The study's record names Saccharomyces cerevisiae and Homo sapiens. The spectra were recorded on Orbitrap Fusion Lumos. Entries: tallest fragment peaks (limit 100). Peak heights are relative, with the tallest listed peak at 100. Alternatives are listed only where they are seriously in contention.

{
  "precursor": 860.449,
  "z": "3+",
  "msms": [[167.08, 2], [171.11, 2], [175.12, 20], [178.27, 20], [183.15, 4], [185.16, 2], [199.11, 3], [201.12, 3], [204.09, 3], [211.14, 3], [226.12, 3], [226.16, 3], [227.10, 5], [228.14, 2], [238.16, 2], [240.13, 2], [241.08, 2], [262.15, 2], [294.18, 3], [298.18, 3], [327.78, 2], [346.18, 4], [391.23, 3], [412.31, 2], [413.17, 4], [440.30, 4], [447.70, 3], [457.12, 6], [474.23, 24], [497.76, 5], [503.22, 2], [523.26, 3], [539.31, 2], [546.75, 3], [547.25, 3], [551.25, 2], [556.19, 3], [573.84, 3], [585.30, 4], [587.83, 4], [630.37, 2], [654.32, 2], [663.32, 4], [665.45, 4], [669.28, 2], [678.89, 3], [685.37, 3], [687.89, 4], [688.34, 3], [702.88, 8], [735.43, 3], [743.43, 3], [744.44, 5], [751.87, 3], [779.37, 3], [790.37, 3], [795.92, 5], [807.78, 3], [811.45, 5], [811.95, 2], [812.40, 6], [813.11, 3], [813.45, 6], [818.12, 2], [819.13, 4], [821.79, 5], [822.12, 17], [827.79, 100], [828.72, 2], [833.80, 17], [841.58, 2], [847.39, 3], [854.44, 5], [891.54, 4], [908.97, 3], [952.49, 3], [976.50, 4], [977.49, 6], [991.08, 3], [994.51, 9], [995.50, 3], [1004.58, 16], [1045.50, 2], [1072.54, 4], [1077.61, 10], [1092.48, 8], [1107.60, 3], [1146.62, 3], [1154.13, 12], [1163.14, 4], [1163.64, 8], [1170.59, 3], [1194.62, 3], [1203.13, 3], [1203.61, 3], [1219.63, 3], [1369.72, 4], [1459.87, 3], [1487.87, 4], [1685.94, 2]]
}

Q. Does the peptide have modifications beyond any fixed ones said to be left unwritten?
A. Yes, phosphorylation on S19.

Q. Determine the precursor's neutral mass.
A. The m/z less the proton mass (1.00728), all multiplied by 3, is 2578.325 Da.

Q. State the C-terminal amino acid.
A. Arginine (R)

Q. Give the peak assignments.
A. {"175.12": "y1", "474.23": "y4", "447.70": "y7(2+)", "1092.48": "y9", "546.75": "y9(2+)", "751.87": "y13(2+)", "440.30": "b4", "665.45": "b6", "891.54": "b8", "1077.61": "b10", "539.31": "b10(2+)", "587.83": "b11(2+)", "687.89": "b13(2+)", "1487.87": "b14", "744.44": "b14(2+)", "1203.13": "b22(2+)", "994.51": "y9-98", "497.76": "y9-98(2+)", "1107.60": "y10-98", "1194.62": "y11-98", "702.88": "y13-98(2+)", "795.92": "y15-98(2+)", "908.97": "y17-98(2+)", "1163.14": "y22-98(2+)", "1203.61": "y22-17(2+)", "678.89": "b13-18(2+)", "735.43": "b14-18(2+)", "1004.58": "b19-98(2+)", "1154.13": "b22-98(2+)", "412.31": "a4", "1459.87": "a14", "827.79": "precursor-98(3+)", "854.44": "precursor-18(3+)", "171.11": "int(LG)", "183.15": "int(LP-28)", "199.11": "int(PT)", "201.12": "int(LS)", "211.14": "int(LP)", "226.16": "int(PK)", "227.10": "int(PE)", "298.18": "int(PLS)", "413.17": "int(PEGE)", "547.25": "y9(2+)+i", "995.50": "y9-98+i", "1163.64": "y22-98(2+)+i"}

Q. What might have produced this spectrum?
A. RLGLPKPEGEPLSLPTPRS[Phospho]PSDR
Estimated confidence: 0.95

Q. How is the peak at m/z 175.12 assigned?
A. The signal at m/z 175.12 is annotated y1: the last residue (R), charge 1+.

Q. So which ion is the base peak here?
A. The m/z 827.79 peak is precursor-98(3+), meaning the whole peptide after loss of phosphoric acid.

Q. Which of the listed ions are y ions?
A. y1, y4, y7, y9 and y13.

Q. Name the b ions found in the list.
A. b4, b6, b8, b10, b11, b13, b14 and b22.